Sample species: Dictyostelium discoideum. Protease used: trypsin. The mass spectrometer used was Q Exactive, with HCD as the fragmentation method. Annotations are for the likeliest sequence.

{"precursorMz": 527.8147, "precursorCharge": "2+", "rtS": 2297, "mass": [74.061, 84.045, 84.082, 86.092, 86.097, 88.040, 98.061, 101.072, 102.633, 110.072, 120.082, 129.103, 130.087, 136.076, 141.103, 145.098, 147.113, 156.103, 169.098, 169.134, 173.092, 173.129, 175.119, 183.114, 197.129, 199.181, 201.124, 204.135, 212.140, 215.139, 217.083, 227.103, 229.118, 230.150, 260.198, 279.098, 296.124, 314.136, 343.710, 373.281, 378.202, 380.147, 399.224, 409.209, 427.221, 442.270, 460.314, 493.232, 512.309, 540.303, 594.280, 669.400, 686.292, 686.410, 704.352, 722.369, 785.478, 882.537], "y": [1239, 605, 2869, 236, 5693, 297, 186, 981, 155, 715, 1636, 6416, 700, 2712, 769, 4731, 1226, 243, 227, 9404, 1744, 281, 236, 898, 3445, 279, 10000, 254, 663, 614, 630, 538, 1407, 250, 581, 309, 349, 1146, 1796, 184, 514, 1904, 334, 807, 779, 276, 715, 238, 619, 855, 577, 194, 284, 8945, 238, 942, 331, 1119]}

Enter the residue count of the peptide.
The peptide is 10 residues long.

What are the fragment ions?
y(1) +K: 147.11
y(2) +L: 260.20
y(3) +I: 373.28
y(4) +S: 460.31
y(6) +PE: 686.41
y(6)(2+): 343.71
y(7) +V: 785.48
y(8) +P: 882.54
b(2) +TA: 173.09
y(1)-H2O: 129.10
y(1)-NH3: 130.09
a(1): 74.06
a(2): 145.10
int(PES-H2O): 296.12
int(PES): 314.14
int(PESI): 427.22
int(PESIL): 540.30
immonium E-H2O: 84.05
immonium K-NH3: 84.08
immonium L/I: 86.10

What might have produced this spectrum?
  TAPVPESILK	99%